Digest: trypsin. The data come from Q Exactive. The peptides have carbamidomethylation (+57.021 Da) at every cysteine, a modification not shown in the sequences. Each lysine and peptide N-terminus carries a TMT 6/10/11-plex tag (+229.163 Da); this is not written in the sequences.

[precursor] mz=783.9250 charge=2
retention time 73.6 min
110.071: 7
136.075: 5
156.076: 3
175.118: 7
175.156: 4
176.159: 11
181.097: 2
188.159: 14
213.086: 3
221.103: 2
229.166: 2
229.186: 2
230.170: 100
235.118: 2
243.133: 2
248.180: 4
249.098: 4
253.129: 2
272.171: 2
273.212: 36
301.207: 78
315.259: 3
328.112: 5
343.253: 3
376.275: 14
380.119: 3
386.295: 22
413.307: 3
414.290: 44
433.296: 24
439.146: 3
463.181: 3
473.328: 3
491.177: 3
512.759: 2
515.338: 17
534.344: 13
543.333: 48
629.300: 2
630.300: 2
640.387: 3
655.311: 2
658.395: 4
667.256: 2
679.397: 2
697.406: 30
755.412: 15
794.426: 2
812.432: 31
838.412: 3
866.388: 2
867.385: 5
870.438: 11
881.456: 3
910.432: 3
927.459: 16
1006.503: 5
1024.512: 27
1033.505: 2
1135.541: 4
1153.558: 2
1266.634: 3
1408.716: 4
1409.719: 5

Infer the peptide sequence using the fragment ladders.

Precursor m/z 783.9250, charge 2+, neutral mass 1565.835 Da.

For the y series, read from the C-terminus and start from water plus a proton (19.018):
y1 376.275: +357.257 = K(+229.16)
y2 433.296: +57.021 = G
y3 534.344: +101.048 = T
y4 697.406: +163.062 = Y
y5 812.432: +115.026 = D
y6 927.459: +115.027 = a gap consistent with D
y7 1024.512: +97.053 = P
y8 1153.558: +129.046 = E
y9 1266.634: +113.076 = L/I
The whole peptide (MH+) lies 300.21 above the last y ion, matching A with the terminal +229.16

Series: b; read from: N-terminus; start: a proton (1.007):
b1 301.207: +300.200 = A with the terminal +229.16
b2 414.290: +113.083 = L/I
b3 543.333: +129.043 = E
b4 640.387: +97.054 = P
b5 755.412: +115.025 = a gap consistent with D
b6 870.438: +115.026 = D
b7 1033.505: +163.067 = Y
Subtracting water and the last b ion from MH+: 515.33 = a gap, left open

From these steps alone: ALEP(115.025 Da)DYTGK. Mass does not tell L from I, so L stands for either.

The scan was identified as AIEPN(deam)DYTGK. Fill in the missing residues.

115.025 Da is N(deam), whose residues add up to 115.027.
The whole peptide comes to 1565.834 Da, against 1565.835 measured.

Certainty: firm
Peak assignments: 136.075 [immonium Y], 213.086 [int. PN(deam)], 230.170 [tag ion], 243.133 [int. IE], 273.212 [a1], 301.207 [b1], 328.112 [int. PN(deam)D], 376.275 [y1], 386.295 [a2], 414.290 [b2], 433.296 [y2], 491.177 [int. PN(deam)DY], 512.759 [y7 2+], 515.338 [a3], 534.344 [y3], 543.333 [b3], 640.387 [b4], 679.397 [y4-H2O], 697.406 [y4], 755.412 [b5], 794.426 [y5-H2O], 812.432 [y5], 870.438 [b6], 910.432 [y6-NH3], 927.459 [y6], 1006.503 [y7-H2O], 1024.512 [y7], 1033.505 [b7], 1135.541 [y8-H2O], 1153.558 [y8], 1266.634 [y9]